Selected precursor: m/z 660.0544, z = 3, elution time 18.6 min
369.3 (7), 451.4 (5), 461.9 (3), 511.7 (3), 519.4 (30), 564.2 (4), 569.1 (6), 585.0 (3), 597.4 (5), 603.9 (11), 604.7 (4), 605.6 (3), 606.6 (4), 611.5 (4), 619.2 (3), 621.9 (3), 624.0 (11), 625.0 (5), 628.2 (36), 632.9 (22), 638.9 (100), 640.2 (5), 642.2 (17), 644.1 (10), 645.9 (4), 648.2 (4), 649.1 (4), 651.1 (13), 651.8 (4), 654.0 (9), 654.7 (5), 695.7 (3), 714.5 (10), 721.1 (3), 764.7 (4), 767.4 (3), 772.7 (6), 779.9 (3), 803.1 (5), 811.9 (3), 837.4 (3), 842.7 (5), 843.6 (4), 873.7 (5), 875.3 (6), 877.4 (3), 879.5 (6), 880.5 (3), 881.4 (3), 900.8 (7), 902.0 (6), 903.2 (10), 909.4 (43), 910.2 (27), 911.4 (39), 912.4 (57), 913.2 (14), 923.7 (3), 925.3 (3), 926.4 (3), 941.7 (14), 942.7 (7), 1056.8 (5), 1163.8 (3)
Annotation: y7 = 714.5; y10 +VGA = 941.7; b4^2+ = 519.4; b7^2+ +VGA = 632.9; b7-H2O^2+ = 624.0; prec-H2O^3+ = 654.0; y10 13C = 942.7
Candidate: (tmtpro)-K(tmtpro)GQDVGAPNGALSR
Match confidence: 90%
PTMs: a TMTpro tag on the N-terminus and a TMTpro tag on K1; Calculated monoisotopic mass: 1977.1253 Da; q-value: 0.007; Protein match: Zinc fingers and homeoboxes protein 2 (ZHX2, Q9Y6X8); Residues: 600-613; Protein's organism: Homo sapiens; Observed mass: 1977.141 Da; Residues whose order the peaks leave open: K1-D4, V5-A7, P8-R14

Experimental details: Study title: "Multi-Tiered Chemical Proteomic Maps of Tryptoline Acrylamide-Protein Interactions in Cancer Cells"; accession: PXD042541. Source organism: Homo sapiens. Conditions of this sample: strain: Ramos; material: cells. The digesting enzyme was trypsin. Peptide fragmentation: CID. The fragment scans are low resolution (about ±0.5 m/z).